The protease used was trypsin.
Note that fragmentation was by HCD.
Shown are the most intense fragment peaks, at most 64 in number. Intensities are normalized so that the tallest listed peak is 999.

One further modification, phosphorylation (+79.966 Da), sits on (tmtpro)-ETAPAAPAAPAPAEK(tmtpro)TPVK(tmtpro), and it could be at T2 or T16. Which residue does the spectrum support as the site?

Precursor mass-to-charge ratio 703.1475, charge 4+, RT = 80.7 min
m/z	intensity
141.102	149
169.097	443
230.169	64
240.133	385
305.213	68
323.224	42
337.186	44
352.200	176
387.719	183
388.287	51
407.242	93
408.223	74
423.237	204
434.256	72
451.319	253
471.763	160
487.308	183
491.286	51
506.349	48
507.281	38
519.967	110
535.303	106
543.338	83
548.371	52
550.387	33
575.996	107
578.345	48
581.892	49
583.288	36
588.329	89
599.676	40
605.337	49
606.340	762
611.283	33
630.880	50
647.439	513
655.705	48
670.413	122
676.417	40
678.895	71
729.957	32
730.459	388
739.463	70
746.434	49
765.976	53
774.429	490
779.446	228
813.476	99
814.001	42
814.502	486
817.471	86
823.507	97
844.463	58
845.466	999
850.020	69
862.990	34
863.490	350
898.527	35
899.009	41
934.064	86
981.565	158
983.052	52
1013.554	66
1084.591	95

Site = T16; peptide = (tmtpro)-ETAPAAPAAPAPAEK(tmtpro)T(ph)PVK(tmtpro). T16 fits b3 at 606.340, b5 at 774.429 and b6 at 845.466; the alternative, T2, fails to.

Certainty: 99%
Labelled peaks:
- y1, 451.319
- y2, 550.387
- y3, 647.439
- y5++, 630.880
- y8++, 779.446
- y8+++, 519.967
- y10++, 863.490
- y10+++, 575.996
- y11++, 899.009
- y11+++, 599.676
- y13++, 983.052
- y13+++, 655.705
- b1, 434.256
- b2, 535.303
- b3, 606.340
- b5, 774.429
- b6, 845.466
- b8, 1013.554
- b9, 1084.591
- y5-H3PO4++, 581.892
- y8-H3PO4++, 730.459
- y9-H3PO4++, 765.976
- y10-H3PO4++, 814.502
- y11-H3PO4++, 850.020
- y13-H3PO4++, 934.064
- b3-H2O, 588.329
- a3, 578.345
- a5, 746.434
- a6, 817.471
- int. AP-CO, 141.102
- int. AP, 169.097
- int. APA, 240.133
- int. PAAP, 337.186
- int. PAAPA, 408.223
- int. PAPAEK(tmtpro), 898.527
- whole tag, 305.213